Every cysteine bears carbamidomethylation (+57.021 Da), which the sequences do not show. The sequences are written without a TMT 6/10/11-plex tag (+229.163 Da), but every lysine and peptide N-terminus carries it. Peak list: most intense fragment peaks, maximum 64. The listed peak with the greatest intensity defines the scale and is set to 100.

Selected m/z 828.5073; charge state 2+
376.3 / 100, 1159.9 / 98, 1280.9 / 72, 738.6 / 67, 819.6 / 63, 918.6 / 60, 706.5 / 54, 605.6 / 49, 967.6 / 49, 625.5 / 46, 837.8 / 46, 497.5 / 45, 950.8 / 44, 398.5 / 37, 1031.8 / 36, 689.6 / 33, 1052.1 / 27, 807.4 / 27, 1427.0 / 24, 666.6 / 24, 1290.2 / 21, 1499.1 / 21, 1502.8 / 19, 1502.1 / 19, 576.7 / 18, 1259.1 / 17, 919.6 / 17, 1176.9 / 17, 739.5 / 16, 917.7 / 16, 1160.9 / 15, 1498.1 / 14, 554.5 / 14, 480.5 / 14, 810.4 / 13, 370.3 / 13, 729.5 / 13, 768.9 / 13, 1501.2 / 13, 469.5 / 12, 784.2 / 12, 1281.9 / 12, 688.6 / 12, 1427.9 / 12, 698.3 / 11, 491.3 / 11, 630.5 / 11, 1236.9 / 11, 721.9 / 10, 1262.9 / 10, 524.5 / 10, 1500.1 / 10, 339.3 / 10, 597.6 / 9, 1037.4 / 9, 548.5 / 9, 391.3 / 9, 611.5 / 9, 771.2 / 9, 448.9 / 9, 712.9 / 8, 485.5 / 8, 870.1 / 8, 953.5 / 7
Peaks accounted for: y1+ = 376.3, y10+ = 1159.9, b12+ = 1280.9, b6+ = 738.6, y7+ = 918.6, y5+ = 706.5, y4+ = 605.6, b5+ = 625.5, b7+ = 837.8, b3+ = 497.5, b8+ = 950.8, b2+ = 398.5, y8+ = 1031.8, y7+ M+1 = 919.6, b6+ M+1 = 739.5, y10+ M+1 = 1160.9, b4+ = 554.5, b3-NH3+ = 480.5, a2+ = 370.3, a3+ = 469.5, b12+ M+1 = 1281.9, y5-H2O+ = 688.6, b12-H2O+ = 1262.9, a5+ = 597.6, y3+ = 548.5
Proposed peptides:
1. PAVGAIVLTGGDK: 99%
PTMs: only the fixed ones
Chemical formula: C69[13C]8H132N16[15N]2O21
Precursor mass error: -1.4 ppm
Matched intensity: 59%
Backbone bonds with an ion: 10 of 12
Termini: one end was not made by the enzyme
Residues the ladder does not order: P1-A2, G11-D12

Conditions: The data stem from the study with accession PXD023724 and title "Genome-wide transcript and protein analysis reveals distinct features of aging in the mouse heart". The sample was sourced from Mus musculus. Cross-sectional aging study of hearts from genetically diverse Diversity Outbred mice at 6, 12 and 18 months of age, combining transcriptome and TMT proteome data to find age-related changes and genetic loci modulating them. Ten mice of mixed age and sex were labelled per TMT 10-plex batch, and each batch was fractionated. The sample: strain: Diversity Outbred; material: heart; mixed in run: 10 mice of ages 6, 12 and 18 months, both sexes. Peptides were produced with trypsin as the protease. Fragmentation: CID; instrument: Orbitrap Fusion. Fragments were measured at unit resolution, so match them within 0.5 m/z.